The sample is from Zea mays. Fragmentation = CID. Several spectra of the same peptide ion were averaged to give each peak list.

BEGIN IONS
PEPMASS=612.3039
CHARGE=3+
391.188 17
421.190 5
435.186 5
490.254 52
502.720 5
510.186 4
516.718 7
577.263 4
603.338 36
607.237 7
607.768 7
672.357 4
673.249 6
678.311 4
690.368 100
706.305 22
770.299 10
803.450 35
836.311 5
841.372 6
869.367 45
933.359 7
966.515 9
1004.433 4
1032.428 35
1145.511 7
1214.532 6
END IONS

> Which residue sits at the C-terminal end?
It is arginine (R).

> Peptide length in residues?
A total of 15 residues.

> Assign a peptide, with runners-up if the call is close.
VPHDQEYYLSIVSER (confidence 0.99)

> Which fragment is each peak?
ion	m/z
y3+	391.188
b7++	435.186
y4+	490.254
int(HDQE)	510.186
b8++	516.718
b5+	577.263
y5+	603.338
int(PHDQE)	607.237
b10-H2O++	607.768
y6-H2O+	672.357
a6+	678.311
y6+	690.368
b6+	706.305
int(PHDQEY)	770.299
y7+	803.450
a7+	841.372
b7+	869.367
y8+	966.515
a8+	1004.433
b8+	1032.428
b9+	1145.511
b10-H2O+	1214.532